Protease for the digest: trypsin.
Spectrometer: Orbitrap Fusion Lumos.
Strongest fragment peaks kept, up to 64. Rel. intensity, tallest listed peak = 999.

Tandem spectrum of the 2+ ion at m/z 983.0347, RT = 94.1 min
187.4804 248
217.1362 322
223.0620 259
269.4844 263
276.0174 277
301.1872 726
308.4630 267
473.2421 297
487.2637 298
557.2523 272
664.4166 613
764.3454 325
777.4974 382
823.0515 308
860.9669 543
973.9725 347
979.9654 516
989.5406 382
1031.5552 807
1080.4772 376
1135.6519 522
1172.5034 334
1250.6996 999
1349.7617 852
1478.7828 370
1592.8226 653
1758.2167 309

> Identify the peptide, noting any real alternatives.
1. MIKNEVDMQVLHLLGPK, almost certain, 99%

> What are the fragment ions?
- 301.1872: y(3)
- 664.4166: y(6)
- 777.4974: y(7)
- 1135.6519: y(10)
- 1250.6996: y(11)
- 1349.7617: y(12)
- 1478.7828: y(13)
- 1592.8226: y(14)
- 860.9669: y(15)++
- 487.2637: b(4)
- 217.1362: a(2)

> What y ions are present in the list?
y3, y6, y7, y10, y11, y12, y13, y14 and y15.